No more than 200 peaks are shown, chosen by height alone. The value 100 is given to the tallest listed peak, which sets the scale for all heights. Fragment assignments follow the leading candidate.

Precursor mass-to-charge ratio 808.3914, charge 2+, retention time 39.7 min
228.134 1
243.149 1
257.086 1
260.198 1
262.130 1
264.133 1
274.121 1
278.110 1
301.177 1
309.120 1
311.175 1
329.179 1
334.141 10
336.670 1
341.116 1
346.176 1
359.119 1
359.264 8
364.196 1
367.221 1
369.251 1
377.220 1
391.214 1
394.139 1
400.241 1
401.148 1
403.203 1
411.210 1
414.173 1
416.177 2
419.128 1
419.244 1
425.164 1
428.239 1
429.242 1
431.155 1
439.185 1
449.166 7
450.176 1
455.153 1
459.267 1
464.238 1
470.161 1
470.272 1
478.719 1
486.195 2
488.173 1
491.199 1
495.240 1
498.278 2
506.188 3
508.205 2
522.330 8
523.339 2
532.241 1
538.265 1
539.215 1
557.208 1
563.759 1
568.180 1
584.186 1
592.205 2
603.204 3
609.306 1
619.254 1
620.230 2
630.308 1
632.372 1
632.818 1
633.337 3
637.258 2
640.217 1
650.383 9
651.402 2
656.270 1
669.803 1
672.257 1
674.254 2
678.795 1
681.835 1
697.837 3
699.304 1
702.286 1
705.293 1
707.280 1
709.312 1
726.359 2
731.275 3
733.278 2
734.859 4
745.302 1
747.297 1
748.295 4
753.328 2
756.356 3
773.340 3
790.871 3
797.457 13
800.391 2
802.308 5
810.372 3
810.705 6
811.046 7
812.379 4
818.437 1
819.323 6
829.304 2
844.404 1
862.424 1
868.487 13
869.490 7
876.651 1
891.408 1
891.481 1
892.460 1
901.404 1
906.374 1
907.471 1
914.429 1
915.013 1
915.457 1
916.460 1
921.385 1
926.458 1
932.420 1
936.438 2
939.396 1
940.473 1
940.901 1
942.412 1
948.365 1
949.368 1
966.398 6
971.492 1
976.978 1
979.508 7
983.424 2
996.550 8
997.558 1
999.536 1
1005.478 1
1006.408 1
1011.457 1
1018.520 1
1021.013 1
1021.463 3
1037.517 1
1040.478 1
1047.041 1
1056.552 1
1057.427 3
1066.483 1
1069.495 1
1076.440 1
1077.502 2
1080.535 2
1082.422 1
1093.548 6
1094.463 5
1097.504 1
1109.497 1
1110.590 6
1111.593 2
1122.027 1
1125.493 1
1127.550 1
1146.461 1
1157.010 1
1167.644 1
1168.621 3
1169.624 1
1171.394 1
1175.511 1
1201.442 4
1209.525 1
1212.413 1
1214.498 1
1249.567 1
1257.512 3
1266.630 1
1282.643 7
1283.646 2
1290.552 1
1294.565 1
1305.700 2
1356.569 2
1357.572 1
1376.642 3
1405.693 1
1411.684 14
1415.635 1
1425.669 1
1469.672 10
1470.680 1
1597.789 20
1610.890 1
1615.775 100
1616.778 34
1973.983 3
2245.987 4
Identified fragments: 260.198 is y_2 | 334.141 is b_3 | 359.119 is int GEN[Deamidated]G | 359.264 is y_3 | 431.155 is b_4-H2O | 449.166 is b_4 | 488.173 is b_5-H2O | 506.188 is b_5 | 522.330 is y_4 | 538.265 is int FQYV | 603.204 is b_6-NH3 | 620.230 is b_6 | 650.383 is y_5 | 697.837 is y_12-NH3^2 | 731.275 is b_7-NH3 | 734.859 is y_13^2 | 748.295 is b_7 | 797.457 is y_6 | 802.308 is b_8-NH3 | 819.323 is b_8 | 868.487 is y_7 | 869.490 is y_7 iso1 | 948.365 is b_9-H2O | 949.368 is b_9-H2O iso1 | 966.398 is b_9 | 979.508 is y_8-NH3 | 996.550 is y_8 | 997.558 is y_8 iso1 | 1076.440 is b_10-H2O | 1093.548 is y_9-NH3 | 1094.463 is b_10 | 1110.590 is y_9 | 1111.593 is y_9 iso1 | 1257.512 is b_11 | 1282.643 is y_11 | 1283.646 is y_11 iso1 | 1356.569 is b_12 | 1357.572 is b_12 iso1 | 1411.684 is y_12 | 1469.672 is b_13 | 1470.680 is b_13 iso1 | 1615.775 is p | 1616.778 is p iso1
Best hit: FGEN[Deamidated]GNQAFQYVIK
Posterior probability: 0.99
Competing matches: none in contention
Monoisotopic mass: 1614.7678 Da; Cleavages seen: 13 of 13; Protein match: Multidrug transporter AcrB (BKM63_20015, A0A1J7BNS7); Location: 220-233; Taxon: Flavobacterium johnsoniae

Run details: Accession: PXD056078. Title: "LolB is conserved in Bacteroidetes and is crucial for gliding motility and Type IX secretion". The sample is from Flavobacterium johnsoniae. The digesting enzyme was trypsin. Spectrometer: timsTOF Pro.